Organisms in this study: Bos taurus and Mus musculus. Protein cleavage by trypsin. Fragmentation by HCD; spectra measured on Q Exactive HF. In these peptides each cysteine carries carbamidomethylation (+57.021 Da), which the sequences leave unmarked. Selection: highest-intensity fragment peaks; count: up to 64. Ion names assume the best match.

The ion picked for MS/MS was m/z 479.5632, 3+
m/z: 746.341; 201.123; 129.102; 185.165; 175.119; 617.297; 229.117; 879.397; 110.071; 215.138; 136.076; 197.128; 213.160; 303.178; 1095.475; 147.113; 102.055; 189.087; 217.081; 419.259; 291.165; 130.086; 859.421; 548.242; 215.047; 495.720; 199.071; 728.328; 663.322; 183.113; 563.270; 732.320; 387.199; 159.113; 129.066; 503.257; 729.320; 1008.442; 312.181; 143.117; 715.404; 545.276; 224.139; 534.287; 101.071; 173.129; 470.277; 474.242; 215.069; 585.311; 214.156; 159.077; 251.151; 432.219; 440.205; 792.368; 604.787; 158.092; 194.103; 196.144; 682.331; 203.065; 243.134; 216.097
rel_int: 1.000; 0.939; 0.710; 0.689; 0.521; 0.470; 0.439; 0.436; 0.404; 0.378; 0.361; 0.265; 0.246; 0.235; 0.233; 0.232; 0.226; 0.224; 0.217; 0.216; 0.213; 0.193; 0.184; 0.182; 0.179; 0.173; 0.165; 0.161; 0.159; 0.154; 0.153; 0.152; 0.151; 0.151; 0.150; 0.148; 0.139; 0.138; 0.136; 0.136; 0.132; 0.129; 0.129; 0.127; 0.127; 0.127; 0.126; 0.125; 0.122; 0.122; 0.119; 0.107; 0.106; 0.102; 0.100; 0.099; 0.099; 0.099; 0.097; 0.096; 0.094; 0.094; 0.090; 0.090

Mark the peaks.
102.055 = imm E; 129.102 = y1-H2O; 130.086 = y1-NH3; 147.113 = y1; 201.123 = a2; 229.117 = b2; 291.165 = y3; 419.259 = y4; 440.205 = y8 2+; 495.720 = y9-H2O 2+; 534.287 = y5; 548.242 = y10 2+; 604.787 = y11 2+; 663.322 = y6; 792.368 = y7; 879.397 = y8; 1008.442 = y9; 1095.475 = y10

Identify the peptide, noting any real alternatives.
1. VELSESEEDKGSK (99%)
Likely co-fragmented peptide: VLENAEGAR [z=2] - 175.119 = y1; 213.160 = b2; 303.178 = y3; 432.219 = y4; 503.257 = y5; 617.297 = y6; 746.341 = y7; 859.421 = y8